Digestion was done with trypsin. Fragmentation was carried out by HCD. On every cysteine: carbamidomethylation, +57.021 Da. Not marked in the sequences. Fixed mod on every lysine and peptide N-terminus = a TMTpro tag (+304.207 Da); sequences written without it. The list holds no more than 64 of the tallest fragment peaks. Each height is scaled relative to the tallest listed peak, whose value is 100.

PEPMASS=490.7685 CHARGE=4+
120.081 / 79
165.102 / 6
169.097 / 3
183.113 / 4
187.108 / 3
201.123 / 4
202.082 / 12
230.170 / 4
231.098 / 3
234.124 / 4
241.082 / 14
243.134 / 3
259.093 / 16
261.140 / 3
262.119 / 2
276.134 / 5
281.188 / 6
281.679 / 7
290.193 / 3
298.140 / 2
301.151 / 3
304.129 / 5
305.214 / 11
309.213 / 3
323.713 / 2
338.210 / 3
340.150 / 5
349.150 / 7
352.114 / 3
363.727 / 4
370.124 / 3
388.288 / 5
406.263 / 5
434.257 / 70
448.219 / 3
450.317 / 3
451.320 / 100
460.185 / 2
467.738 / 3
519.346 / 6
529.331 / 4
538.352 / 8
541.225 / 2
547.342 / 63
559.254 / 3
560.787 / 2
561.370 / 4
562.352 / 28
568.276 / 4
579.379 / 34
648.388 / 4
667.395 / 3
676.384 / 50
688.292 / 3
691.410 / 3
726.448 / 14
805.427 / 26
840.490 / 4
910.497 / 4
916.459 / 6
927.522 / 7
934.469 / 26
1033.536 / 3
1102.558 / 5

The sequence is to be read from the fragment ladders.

The precursor sits at m/z 490.7685 with charge 4+, so the neutral mass is 1959.045 Da.

With water plus a proton (19.018) as the starting point, the y ladder from the C-terminus reads:
y1 451.320: +432.302 = K(+304.21)
y2 579.379: +128.059 = Q
y3 726.448: +147.069 = F
y4 840.490: +114.042 = N
y5 927.522: +87.032 = S
Step from the last y ion to MH+: 1032.53 = an open gap

b ions, from the N-terminus, starting at a proton (1.007):
b1 434.257: +433.250 = E with the terminal +304.21
b2 547.342: +113.085 = L/I
b3 676.384: +129.042 = E
b4 805.427: +129.043 = E
b5 934.469: +129.042 = E
b6 1033.536: +99.067 = V

We match the spectrum to ELEEEVSNFQK, calculated mass 1959.045 Da. The steps do not tell L from I, so the letters chosen there are not shown by the ladders.

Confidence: 0.99
Marked peaks:
mz,ion
120.081,immonium F
169.097,VS-H2O internal
187.108,VS internal
202.082,SN internal
231.098,EE-CO internal
234.124,NF-CO internal
241.082,EE-H2O internal
243.134,LE internal
259.093,EE internal
262.119,NF internal
276.134,FQ internal
281.679,y2-NH3++
290.193,y2++
301.151,VSN internal
305.214,intact tag
349.150,SNF internal
363.727,y3++
406.263,a1
434.257,b1
448.219,VSNF internal
451.320,y1
519.346,a2
529.331,b2-H2O
547.342,b2
561.370,y2-H2O
562.352,y2-NH3
579.379,y2
648.388,a3
676.384,b3
726.448,y3
805.427,b4
840.490,y4
910.497,y5-NH3
916.459,b5-H2O
927.522,y5
934.469,b5
1033.536,b6
1102.558,b7-H2O